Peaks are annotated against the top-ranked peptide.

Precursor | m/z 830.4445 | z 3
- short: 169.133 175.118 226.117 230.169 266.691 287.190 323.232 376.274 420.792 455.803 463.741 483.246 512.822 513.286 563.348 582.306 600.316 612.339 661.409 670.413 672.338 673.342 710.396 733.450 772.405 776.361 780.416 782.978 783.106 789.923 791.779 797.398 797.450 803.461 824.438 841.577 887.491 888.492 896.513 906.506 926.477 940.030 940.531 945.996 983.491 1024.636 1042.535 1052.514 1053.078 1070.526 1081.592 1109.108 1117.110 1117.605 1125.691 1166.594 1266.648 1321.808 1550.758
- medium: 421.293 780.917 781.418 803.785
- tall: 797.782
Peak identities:
- 175.118: y(1)
- 266.691: y(2)^2
- 323.232: y(3)^2
- 841.577: y(5)
- 421.293: y(5)^2
- 612.339: y(8)^2
- 710.396: y(10)^2
- 287.190: b(1)
- 513.286: b(3)
- 600.316: b(4)
- 926.477: b(7)
- 983.491: b(8)
- 1070.526: b(9)
- 1266.648: b(11)
- 455.803: y(6)-H3PO4^2
- 1024.636: y(7)-H3PO4
- 512.822: y(7)-H3PO4^2
- 1125.691: y(8)-H3PO4
- 563.348: y(8)-H3PO4^2
- 1321.808: y(10)-H3PO4
- 661.409: y(10)-H3PO4^2
- 896.513: y(15)-H3PO4^2
- 940.030: y(16)-H3PO4^2
- 1053.078: y(18)-H3PO4^2
- 582.306: b(4)-H2O
- 1052.514: b(9)-H2O
- 1550.758: b(14)-H3PO4
- 1109.108: b(18)-H3PO4^2
- 1042.535: a(9)
- 797.782: parent-H3PO4^3
- 824.438: parent-H2O^3
- 226.117: internal PQ
- 230.169: whole tag
- 940.531: y(16)-H3PO4^2 isotope
Proposed sequence: [TMT6plex]-GPESPQTGSPVTNS[Phospho]PVLK[TMT6plex]R (0.99)
Calculated mass: 2488.3092 Da | Intensity explained: 63% | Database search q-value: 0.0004 | Protein match: Myosin light chain kinase, smooth muscle isoform X1 (mylk5, F1QPV1) | Residues whose order the peaks leave open: P2-E3, P5-T7, P10-V11, T12-S14, P15-V16

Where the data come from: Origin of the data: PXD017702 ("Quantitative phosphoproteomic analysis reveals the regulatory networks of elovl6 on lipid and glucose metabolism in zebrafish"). Origin (species): Danio rerio. Sample conditions: material: liver; extract: IMAC phosphopeptide enrichment; tmt mix: wild type and elovl6 knockout livers. The digest was prepared with trypsin. Spectra from Q Exactive Plus, fragmentation method HCD.